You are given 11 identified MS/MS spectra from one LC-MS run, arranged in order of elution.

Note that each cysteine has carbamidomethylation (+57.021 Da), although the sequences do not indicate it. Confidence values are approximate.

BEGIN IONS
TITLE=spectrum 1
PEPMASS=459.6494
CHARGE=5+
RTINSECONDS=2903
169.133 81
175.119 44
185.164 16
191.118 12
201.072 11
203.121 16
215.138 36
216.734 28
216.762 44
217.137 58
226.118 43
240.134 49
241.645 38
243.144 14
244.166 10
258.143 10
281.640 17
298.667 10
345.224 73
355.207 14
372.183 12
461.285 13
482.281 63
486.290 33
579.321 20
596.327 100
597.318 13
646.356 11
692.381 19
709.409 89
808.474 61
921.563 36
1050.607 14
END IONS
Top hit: IMNKEELEEKEIVLNHGIR [probable, 90%]
Chemical formula: C99H168N28O32S; Monoisotopic mass: 2293.2100 Da; Explained intensity: 64%
Labelled peaks:
175.12 y1
217.14 a2
240.13 internal-KE-H2O
241.65 y4^2
243.14 internal-NK
258.14 internal-KE
298.67 y5^2
345.22 y3
355.21 y6^2
461.29 y8^2
482.28 y4
596.33 y5
692.38 y6-NH3
709.41 y6
808.47 y7
921.56 y8
1050.61 y9

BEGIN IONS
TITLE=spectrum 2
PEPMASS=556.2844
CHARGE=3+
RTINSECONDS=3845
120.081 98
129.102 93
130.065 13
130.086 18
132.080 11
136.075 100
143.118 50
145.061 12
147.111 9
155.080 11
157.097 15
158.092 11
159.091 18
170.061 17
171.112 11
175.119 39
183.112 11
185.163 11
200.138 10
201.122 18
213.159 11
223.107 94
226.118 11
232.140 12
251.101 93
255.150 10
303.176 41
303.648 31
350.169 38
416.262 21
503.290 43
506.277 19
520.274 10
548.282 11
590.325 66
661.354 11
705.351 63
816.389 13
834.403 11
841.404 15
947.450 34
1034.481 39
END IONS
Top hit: SYVLGISGGQDSSLAGR [secure, 99%]
Chemical formula: C70H115N21O26; Monoisotopic mass: 1665.8322 Da; Explained intensity: 66%
Labelled peaks:
136.08 imm. Y
143.12 internal-LG-CO
145.06 internal-SG
158.09 y1-NH3
171.11 internal-LG
175.12 y1
183.11 internal-IS-H2O
185.16 internal-VL-CO
201.12 internal-IS
213.16 internal-VL
223.11 a2
232.14 y2
251.10 b2
303.18 y3
350.17 b3
416.26 y4
503.29 y5
520.27 b5
590.33 y6
705.35 y7
816.39 y8-NH3
947.45 y10
1034.48 y11

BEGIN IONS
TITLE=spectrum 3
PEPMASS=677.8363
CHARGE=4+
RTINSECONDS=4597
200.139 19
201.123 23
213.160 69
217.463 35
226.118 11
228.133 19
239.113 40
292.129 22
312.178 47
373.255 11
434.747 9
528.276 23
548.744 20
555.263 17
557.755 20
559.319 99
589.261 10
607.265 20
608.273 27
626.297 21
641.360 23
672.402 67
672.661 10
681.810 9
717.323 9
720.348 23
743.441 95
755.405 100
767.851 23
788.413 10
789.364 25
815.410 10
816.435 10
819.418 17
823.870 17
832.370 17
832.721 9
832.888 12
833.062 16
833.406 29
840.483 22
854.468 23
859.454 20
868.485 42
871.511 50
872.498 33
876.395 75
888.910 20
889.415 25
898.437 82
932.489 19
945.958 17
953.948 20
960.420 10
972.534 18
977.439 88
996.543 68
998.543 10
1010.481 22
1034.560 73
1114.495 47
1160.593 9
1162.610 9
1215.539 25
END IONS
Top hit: IVFSDKELLETAFTHTSYANEHR [secure, 99%]
Chemical formula: C121H182N32O39; Monoisotopic mass: 2707.3242 Da; Explained intensity: 35%
Labelled peaks:
213.16 b2
312.18 y2
548.74 y9-H2O^2
555.26 y4
557.76 y9^2
608.27 y10^2
626.30 y5
681.81 y11^2
717.32 y12^2
767.85 y13^2
789.36 y6
819.42 b7
823.87 y14-NH3^2
832.37 y14^2
832.72 y21^3
833.06 y21^3 isotope
876.40 y7
888.91 y15^2
889.42 y15^2 isotope
932.49 b8
960.42 y8-NH3
977.44 y8
1114.50 y9
1215.54 y10
Likely co-fragmented peptide: LREEINLQYQALGEVVR/3 at m/z 677.37, with y3 373.26, b4 528.28, y5 559.32, b5 641.36, y6 672.40, y7 743.44, b6 755.41, b7 868.49, b8 996.54, y9 1034.56, y10 1162.61

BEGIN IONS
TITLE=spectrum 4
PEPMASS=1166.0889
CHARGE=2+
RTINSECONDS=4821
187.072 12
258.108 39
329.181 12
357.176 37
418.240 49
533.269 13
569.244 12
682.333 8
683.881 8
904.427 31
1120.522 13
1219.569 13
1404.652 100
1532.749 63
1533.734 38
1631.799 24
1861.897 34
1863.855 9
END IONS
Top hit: GEAVITEVKGQVTDIEEDAATR [secure, 99%]
Chemical formula: C97H163N27O39; Monoisotopic mass: 2330.1601 Da; Explained intensity: 87%
Labelled peaks:
187.07 b2
258.11 b3
329.18 a4
357.18 b4
418.24 y4
533.27 y5
682.33 b7-H2O
904.43 y8
1120.52 y10
1219.57 y11
1404.65 y13
1532.75 y14
1631.80 y15
1861.90 y17

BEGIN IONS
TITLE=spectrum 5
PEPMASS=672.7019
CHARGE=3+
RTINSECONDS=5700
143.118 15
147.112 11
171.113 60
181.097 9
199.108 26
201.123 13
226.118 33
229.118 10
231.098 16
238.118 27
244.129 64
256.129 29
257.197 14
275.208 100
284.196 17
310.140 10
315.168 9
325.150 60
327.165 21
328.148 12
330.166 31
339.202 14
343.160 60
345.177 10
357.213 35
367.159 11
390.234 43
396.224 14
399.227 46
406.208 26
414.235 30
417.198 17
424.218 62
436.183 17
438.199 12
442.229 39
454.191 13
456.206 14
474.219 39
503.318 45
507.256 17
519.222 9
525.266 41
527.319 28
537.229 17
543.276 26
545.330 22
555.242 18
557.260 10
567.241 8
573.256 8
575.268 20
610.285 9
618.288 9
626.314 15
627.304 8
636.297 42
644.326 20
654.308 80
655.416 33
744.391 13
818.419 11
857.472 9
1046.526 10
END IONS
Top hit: SSGVKDGIIIDIDTAAEAIK [probable, 90%]
Chemical formula: C87H150N22O32; Monoisotopic mass: 2015.0787 Da; Explained intensity: 6%
Labelled peaks:
147.11 y1
442.23 b5-NH3
557.26 b6-NH3
744.39 b8
818.42 y8
857.47 b9
1046.53 y10

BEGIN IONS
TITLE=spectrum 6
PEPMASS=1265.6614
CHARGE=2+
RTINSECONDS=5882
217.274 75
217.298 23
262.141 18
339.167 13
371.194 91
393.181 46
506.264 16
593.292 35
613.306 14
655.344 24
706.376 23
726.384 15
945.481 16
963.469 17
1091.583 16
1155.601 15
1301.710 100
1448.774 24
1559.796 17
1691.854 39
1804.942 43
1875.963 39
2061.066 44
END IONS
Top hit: IEQVNAALDQFPLKEQISLMDK [secure, 99%]
Chemical formula: C112H184N28O36S; Monoisotopic mass: 2529.3149 Da; Explained intensity: 82%
Labelled peaks:
262.14 y2
371.19 b3
393.18 y3
506.26 y4
593.29 y5
655.34 b6
706.38 y6
726.38 b7
945.48 y8-H2O
963.47 y8
1091.58 y9
1301.71 y11
1448.77 y12
1559.80 y13-NH3
1691.85 y14
1804.94 y15
1875.96 y16
2061.07 y18

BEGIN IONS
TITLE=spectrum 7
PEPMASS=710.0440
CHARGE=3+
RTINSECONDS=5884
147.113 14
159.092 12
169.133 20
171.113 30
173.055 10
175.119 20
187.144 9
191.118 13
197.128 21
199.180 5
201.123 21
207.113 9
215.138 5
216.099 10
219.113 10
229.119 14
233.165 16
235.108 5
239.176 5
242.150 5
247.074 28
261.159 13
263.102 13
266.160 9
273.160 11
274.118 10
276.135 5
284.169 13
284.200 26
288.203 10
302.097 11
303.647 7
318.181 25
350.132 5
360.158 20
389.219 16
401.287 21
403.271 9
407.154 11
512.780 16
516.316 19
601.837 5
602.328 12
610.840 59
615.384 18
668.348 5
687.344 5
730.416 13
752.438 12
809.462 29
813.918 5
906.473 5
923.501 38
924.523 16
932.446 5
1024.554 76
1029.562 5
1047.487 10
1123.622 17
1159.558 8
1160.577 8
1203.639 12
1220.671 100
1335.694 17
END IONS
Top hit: IGLFAGSFDPVTNGHVDIIR [secure, 99%]
Chemical formula: C97H150N26O28; Monoisotopic mass: 2127.1113 Da; Explained intensity: 76%
Labelled peaks:
169.13 internal-PV-CO
171.11 b2
175.12 y1
191.12 internal-FA-CO
197.13 internal-PV
201.12 internal-VT
207.11 internal-SF-CO
216.10 internal-TN
219.11 internal-FA
229.12 internal-DI
233.17 internal-LF-CO
235.11 internal-SF
261.16 internal-LF
263.10 internal-FD
276.14 internal-FAG
284.20 b3
288.20 y2
318.18 internal-GLF
350.13 internal-SFD
389.22 internal-GLFA
401.29 y3
407.15 internal-GSFD
512.78 y9^2
516.32 y4
601.84 y11-H2O^2
602.33 y11-NH3^2
610.84 y11^2
615.38 y5
668.35 y12^2
752.44 y6
809.46 y7
813.92 y15^2
906.47 y8-NH3
923.50 y8
1024.55 y9
1123.62 y10
1203.64 y11-NH3
1220.67 y11
1335.69 y12

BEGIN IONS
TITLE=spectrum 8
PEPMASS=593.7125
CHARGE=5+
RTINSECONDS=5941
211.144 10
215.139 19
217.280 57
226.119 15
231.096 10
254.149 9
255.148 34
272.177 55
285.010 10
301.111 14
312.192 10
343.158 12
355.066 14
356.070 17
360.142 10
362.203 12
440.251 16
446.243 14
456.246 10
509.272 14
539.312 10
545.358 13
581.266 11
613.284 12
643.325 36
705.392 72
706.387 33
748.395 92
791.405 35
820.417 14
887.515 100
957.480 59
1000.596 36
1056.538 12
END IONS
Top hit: GVTEEVATVADGQVLPITQVHDPVFSQK [probable, 90%]
Chemical formula: C131H210N34O44; Monoisotopic mass: 2963.5240 Da; Explained intensity: 40%
Labelled peaks:
301.11 internal-DGQ
312.19 internal-PIT
343.16 internal-VADG
362.20 y3
440.25 internal-PITQ
509.27 y4
643.33 y11^2
705.39 y6
748.40 y13^2
820.42 y7
957.48 b10
1056.54 y9

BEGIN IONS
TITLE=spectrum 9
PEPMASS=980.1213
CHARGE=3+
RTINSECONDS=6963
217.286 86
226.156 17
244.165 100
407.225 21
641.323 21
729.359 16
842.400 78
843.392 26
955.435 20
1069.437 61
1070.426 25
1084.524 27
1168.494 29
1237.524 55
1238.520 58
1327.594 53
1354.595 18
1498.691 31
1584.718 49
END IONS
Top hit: DSYHGTFFGGVSVSGIDQEINSSFYPK [probable, 90%]
Chemical formula: C133H188N32O44; Monoisotopic mass: 2937.3457 Da; Explained intensity: 72%
Labelled peaks:
244.17 y2
407.23 y3
641.32 y5
842.40 y7
1069.44 b10
1084.52 y9
1168.49 b11
1237.52 b12-H2O
1238.52 b12-H2O isotope
1327.59 y11
1354.60 b13
1584.72 y14

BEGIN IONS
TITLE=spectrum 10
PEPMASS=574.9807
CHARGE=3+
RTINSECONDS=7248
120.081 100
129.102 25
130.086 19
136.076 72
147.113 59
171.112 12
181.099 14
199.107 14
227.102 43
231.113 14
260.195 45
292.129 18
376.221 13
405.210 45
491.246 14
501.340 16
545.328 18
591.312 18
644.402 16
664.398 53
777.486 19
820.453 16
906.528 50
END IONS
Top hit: FTTPELQELYQILK [probable, 90%]
Chemical formula: C81H127N17O24; Monoisotopic mass: 1721.9240 Da; Explained intensity: 87%
Labelled peaks:
120.08 imm. F
129.10 y1-H2O
130.09 y1-NH3
136.08 imm. Y
147.11 y1
171.11 internal-TP-CO
181.10 internal-TP-H2O
199.11 internal-TP
227.10 internal-PE
231.11 b2-H2O
260.20 y2
292.13 internal-YQ
405.21 internal-LYQ
501.34 y4
664.40 y5
777.49 y6
906.53 y7

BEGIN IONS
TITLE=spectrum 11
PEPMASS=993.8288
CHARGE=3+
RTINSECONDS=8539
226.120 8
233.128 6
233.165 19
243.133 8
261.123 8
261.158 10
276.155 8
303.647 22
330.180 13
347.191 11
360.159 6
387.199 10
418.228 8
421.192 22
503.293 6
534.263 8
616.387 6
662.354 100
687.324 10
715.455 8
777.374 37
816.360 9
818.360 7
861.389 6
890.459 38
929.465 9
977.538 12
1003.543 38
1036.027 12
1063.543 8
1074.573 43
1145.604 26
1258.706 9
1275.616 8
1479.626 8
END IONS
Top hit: MGSTAVDMIKNDSELELAALLDPFAAEK [probable, 90%]
Chemical formula: C129H211N31O45S2; Monoisotopic mass: 2978.4617 Da; Explained intensity: 63%
Labelled peaks:
243.13 internal-EL
276.16 y2
347.19 y3
360.16 internal-DMI
387.20 internal-PFAA
418.23 y4
662.35 y6
777.37 y7
861.39 b16^2
890.46 y8
1003.54 y9
1074.57 y10
1145.60 y11
1258.71 y12
1479.63 b14

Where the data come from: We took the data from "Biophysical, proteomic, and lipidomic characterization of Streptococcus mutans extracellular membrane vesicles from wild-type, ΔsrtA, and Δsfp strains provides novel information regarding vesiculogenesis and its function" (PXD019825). In terms of species, the sample is from Streptococcus mutans serotype C. Sample conditions: material: cytoplasmic membrane; medium: Terleckyj defined medium; genotype: srtA deletion. Digest: trypsin. Instrument = Q Exactive HF.